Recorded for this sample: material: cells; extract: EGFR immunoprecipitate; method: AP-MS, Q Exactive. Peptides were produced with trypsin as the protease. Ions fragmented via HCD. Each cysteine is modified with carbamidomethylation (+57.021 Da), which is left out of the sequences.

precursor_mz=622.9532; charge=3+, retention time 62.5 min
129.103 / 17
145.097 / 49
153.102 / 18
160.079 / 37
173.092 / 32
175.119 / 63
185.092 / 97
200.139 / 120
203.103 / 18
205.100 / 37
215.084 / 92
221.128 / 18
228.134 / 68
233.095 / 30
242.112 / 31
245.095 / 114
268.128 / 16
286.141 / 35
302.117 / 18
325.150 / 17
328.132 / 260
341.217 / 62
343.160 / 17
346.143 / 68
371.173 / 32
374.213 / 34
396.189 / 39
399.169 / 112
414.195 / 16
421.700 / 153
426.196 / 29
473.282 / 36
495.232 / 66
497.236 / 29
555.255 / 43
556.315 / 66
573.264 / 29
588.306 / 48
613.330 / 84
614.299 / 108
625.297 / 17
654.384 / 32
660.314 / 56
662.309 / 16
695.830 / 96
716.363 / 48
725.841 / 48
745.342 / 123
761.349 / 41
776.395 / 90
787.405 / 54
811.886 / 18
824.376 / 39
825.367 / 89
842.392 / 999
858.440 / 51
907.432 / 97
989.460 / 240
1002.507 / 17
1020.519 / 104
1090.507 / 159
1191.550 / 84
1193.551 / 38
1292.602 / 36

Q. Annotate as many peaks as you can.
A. 145.10 (internal-TA-CO), 173.09 (internal-TA), 175.12 (y1), 185.09 (internal-TT-H2O), 203.10 (internal-TT), 205.10 (internal-MT-CO), 215.08 (internal-MT-H2O), 233.10 (internal-MT), 245.10 (b2), 328.13 (b3-H2O), 346.14 (b3), 399.17 (b4-H2O), 421.70 (y7++), 495.23 (y8++), 614.30 (y5), 725.84 (y13++), 745.34 (y6), 811.89 (y15++), 824.38 (y7-H2O), 825.37 (y7-NH3), 842.39 (y7), 989.46 (y8), 1090.51 (y9), 1191.55 (y10), 1292.60 (y11)

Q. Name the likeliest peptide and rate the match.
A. [Acetyl]-AMTAGTTTTFPMSNHTR, 99%

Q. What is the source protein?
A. Serine/threonine-protein kinase 38-like (STK38L, Q9Y2H1), residues 2 to 18.